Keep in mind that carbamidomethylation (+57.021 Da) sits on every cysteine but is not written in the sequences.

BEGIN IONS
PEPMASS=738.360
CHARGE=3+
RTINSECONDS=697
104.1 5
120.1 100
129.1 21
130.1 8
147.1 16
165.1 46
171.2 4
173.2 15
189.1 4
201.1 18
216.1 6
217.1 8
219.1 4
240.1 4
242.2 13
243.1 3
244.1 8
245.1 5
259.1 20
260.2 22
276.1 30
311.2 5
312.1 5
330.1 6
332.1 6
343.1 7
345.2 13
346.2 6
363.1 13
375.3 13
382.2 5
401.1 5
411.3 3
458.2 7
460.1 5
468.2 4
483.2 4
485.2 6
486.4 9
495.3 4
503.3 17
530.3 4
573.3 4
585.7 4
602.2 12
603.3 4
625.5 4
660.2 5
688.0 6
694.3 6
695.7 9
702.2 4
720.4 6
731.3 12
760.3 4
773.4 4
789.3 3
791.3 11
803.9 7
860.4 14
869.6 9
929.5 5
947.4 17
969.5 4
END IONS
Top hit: FQSLMSEKDSLSEEVQDLK
Posterior probability: 0.99
Modifications: none
Formula: C94H153N23O36S
Calculated mass: 2212.0569 Da
Matched intensity: 60%
Bond coverage: 14 of 18
Precursor neutral mass: 2212.058 Da
Peak annotations:
120.1  immonium F
276.1  b2
260.2  y2
129.1  y1-H2O
259.1  b2-NH3
947.4  y8
503.3  y4
147.1  y1
860.4  y7
375.3  y3
345.2  b3-H2O
363.1  b3
242.2  y2-H2O
602.2  y5
731.3  y6
869.6  y15++
695.7  y12++
803.9  y14++
458.2  b4-H2O
485.2  y4-H2O
694.3  b6
104.1  immonium M
929.5  y8-H2O
969.5  y17++
603.3  y5 isotope
760.3  y13++

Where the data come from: Cleavage enzyme: trypsin. Spectra from Orbitrap Fusion Lumos. Fragment masses are of low resolution, good to about 0.5 m/z.